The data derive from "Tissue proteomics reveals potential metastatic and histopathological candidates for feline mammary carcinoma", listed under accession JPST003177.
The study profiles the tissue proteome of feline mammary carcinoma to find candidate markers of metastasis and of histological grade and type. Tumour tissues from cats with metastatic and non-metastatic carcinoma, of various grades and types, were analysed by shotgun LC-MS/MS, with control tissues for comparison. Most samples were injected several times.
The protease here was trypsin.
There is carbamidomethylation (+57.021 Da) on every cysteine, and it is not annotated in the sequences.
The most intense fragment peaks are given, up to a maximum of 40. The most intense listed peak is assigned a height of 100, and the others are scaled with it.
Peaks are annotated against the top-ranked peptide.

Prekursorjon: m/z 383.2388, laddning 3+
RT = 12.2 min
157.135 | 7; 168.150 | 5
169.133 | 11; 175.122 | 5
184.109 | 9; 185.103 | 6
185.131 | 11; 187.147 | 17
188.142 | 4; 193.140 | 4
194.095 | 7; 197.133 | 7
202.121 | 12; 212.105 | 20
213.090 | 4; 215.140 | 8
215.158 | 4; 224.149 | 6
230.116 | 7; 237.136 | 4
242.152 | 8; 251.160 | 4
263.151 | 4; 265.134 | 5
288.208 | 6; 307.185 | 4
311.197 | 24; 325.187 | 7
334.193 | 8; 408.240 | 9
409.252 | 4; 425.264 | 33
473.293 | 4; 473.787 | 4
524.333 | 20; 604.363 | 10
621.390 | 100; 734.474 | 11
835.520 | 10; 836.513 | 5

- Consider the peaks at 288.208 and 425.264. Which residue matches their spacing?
  The peaks are 137.056 apart, matching histidine (H) with residue mass 137.059.

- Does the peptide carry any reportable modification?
  None to report.

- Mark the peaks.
  175.122: y1 +R, 288.208: y2 +I, 425.264: y3 +H, 524.333: y4 +V, 621.390: y5 +P, 311.197: y5++, 734.474: y6 +L, 835.520: y7 +T, 185.131: b2 +AL, 408.240: y3-NH3, 604.363: y5-NH3, 409.252: y7-H2O++, 473.293: y8-H2O++, 473.787: y8-NH3++, 157.135: a2, 187.147: internal TL-CO, 202.121: internal QT-CO, 212.105: internal QT-H2O, 215.140: internal TL, 230.116: internal QT, 237.136: internal VH, 242.152: internal LQ, 334.193: internal PVH

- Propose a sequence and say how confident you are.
  ALQTLPVHIR, 0.99

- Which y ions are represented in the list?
  y1, y2, y3, y4, y5, y6 and y7.

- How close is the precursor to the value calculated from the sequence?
  The deviation from the calculated m/z of 383.2364 is +6.3 ppm.

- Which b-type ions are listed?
  b2.